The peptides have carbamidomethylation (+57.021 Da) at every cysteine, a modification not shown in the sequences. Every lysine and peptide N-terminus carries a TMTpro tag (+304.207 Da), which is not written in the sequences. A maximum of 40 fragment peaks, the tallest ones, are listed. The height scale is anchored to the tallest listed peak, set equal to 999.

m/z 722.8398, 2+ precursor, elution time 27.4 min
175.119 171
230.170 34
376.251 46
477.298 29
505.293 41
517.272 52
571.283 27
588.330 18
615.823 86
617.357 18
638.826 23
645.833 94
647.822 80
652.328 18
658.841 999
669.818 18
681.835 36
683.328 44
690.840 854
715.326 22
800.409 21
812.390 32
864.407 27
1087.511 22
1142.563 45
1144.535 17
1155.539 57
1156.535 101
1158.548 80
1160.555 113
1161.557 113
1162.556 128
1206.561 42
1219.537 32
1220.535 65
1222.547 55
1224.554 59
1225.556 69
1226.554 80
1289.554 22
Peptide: AEM[Oxidation]M[Oxidation]ELNDR, probability 0.90
Modified residues: oxidation on M3 and oxidation on M4
Calculated monoisotopic mass: 1443.6659 Da
Bonds covered: 6 of 8
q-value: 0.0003
Protein match: Glial fibrillary acidic protein (GFAP, P14136)
Protein positions: 71-79
Measured neutral mass: 1443.665 Da
Stretches of unproven order: M4-E5, L6-N7
Ions assigned:
690.840	p-64^2
175.119	y1
1155.539	b7
517.272	y4
376.251	b1
1206.561	b8-64
505.293	b2
477.298	a2
864.407	b5-64
588.330	b3-64
652.328	b3

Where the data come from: Derived from Homo sapiens. The study builds a human iPSC-derived sensory neuron model of paclitaxel-induced axon degeneration and screens kinase inhibitors for neuroprotection, identifying STE20 kinases (MAP4K4, MINK1, TNIK) as targets. This dataset holds the 24 high-pH reversed-phase fractions of one TMTpro 18plex phosphoproteome multiplex, in which the compared conditions are mixed within each run. Protease for the digest: trypsin. Instrument and fragmentation method: Orbitrap Ascend, HCD.